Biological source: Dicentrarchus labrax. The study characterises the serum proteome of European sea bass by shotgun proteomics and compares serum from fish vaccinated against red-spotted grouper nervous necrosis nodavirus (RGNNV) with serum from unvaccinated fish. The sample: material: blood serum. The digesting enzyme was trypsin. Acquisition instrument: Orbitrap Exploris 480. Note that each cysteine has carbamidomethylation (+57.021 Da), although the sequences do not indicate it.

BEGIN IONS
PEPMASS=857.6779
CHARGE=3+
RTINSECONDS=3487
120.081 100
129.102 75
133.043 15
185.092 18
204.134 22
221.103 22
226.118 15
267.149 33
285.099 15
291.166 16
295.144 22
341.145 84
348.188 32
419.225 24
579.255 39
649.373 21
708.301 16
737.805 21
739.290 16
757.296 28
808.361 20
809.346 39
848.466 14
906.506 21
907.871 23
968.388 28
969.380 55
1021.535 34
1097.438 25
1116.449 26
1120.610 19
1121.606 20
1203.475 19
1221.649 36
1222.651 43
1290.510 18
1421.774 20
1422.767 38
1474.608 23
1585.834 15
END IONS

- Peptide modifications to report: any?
  Affirmative: deamidation on Q19.

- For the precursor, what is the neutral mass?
  2570.012 Da = 3 × (m/z − 1.00728).

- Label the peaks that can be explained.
  y2 (204.134), y3 (291.166), y4 (348.188), y5 (419.225), y6 (579.255), y7 (708.301), y8 (809.346), y9 (969.380), y10 (1116.449), y11 (1203.475), y12 (1290.510), y14 (1474.608), y14++ (737.805), y18++ (907.871), b2 (295.144), b7 (757.296), b11 (1097.438), y1-H2O (129.102), b7-H2O (739.290), a2 (267.149), internal PS (185.092), internal APG (226.118), internal PGAD (341.145), Imm-F (120.081), Imm-C(cam) (133.043)

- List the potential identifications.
  FFSSGCAPGADPSSSFCTQ(+0.98)CAGSGK
Chance of being right: 99%
Close rivals: nothing close

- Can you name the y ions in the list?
  y2, y3, y4, y5, y6, y7, y8, y9, y10, y11, y12, y14 and y18.

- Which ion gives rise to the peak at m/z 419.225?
  m/z 419.225 is assigned as y5, that is, the last 5 residues (AGSGK), charge 1+.

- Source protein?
  Serotransferrin (A0A8C4EL87), residues 513 to 537; it is shared, with other genes numbering 6.